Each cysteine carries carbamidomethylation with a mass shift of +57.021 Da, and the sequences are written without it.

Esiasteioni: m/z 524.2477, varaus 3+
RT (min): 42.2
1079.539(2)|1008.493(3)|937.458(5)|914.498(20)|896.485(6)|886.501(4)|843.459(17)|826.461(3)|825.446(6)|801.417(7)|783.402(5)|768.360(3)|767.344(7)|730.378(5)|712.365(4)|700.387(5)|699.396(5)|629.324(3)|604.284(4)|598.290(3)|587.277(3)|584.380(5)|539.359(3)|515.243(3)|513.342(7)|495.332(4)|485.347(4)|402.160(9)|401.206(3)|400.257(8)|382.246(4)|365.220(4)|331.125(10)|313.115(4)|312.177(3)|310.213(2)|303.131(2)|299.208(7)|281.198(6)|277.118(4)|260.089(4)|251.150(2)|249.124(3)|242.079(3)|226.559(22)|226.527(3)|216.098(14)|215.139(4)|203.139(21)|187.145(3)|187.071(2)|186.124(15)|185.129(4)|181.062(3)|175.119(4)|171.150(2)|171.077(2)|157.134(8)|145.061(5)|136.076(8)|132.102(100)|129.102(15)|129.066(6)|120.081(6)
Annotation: {"175.119": "y1", "312.177": "y2", "604.284": "y4", "767.344": "y5", "937.458": "y7", "1008.493": "y8", "1079.539": "y9", "216.098": "b2", "120.081": "imm(F)", "136.076": "imm(Y)"}
Proposed peptide: SQFEAAGIYYEHR (0.90)
Explained intensity: 12%; Cleavages seen: 8 of 12; Source protein: Isocitrate dehydrogenase [NADP] (FOMPIDRAFT_1022528, S8EIW0); Position in protein: 219-231; Observed mass: 1569.721 Da
Likely interfering peptide: GKITIADSGAI (2+, m/z 523.30): y1 132.102, b2 186.124, y2 203.139, b3 299.208, b4 400.257, b5 513.342, b6 584.380, b9 843.459, b10 914.498

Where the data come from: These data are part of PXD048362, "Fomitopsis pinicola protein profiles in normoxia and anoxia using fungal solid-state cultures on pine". The sample material stems from Fomitopsis pinicola. Shotgun proteomics compared the brown-rot fungus Fomitopsis pinicola grown in solid-state culture on pine wood under normoxia (air) and anoxia (nitrogen). The aim was to characterise the molecular changes, including wood-degrading enzymes, induced by each atmosphere. The proteins had been digested by trypsin. Which instrument? Orbitrap Exploris 480.